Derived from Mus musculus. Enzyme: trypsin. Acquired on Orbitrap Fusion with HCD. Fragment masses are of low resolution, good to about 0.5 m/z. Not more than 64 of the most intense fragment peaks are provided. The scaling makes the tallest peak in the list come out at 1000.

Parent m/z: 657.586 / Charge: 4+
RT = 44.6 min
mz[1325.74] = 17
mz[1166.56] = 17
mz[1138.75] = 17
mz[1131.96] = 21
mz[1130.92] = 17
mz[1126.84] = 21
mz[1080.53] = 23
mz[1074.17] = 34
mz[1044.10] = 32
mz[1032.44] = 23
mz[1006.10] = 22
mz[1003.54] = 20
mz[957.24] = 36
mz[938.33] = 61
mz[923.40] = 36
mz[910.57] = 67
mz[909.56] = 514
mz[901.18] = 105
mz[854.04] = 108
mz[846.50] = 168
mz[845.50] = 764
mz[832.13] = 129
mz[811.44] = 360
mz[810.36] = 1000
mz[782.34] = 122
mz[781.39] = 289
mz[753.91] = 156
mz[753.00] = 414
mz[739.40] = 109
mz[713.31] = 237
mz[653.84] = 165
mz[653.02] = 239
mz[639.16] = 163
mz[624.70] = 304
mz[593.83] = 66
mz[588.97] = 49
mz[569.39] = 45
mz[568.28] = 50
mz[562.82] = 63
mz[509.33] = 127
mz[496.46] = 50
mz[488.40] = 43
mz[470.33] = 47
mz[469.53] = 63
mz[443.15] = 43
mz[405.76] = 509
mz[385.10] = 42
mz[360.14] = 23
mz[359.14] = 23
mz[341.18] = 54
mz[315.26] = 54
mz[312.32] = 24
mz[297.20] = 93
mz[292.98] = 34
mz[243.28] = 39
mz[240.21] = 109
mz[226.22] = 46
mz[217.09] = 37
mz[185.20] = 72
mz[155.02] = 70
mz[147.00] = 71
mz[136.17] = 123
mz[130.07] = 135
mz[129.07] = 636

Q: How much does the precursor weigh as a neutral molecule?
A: Mass (neutral) 2626.315 Da, computed as (m/z − 1.00728) × 4.

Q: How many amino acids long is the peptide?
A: 25 amino acid residues.

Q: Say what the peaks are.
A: 810.36 is y8; 845.50 is b16²⁺; 909.56 is b17²⁺; 405.76 is y8²⁺; 753.00 is b14²⁺; 811.44 is y8 13C; 624.70 is b11²⁺; 781.39 is b15²⁺; 713.31 is y7; 639.16 is b18³⁺ or y6-NH3; 509.33 is y5; 901.18 is y17²⁺ or b17-NH3²⁺; 938.33 is y9; 243.28 is a3

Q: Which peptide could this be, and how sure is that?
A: GRGLSLSRFSWGAEGQKPGFGYGGR (almost certain)

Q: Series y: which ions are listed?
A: y5, y7, y8 and y9.

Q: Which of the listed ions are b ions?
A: b11, b14, b15, b16 and b17.

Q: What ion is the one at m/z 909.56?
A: m/z 909.56 corresponds to b17²⁺, i.e. the first 17 residues (GRGLSLSRFSWGAEGQK), charge 2+.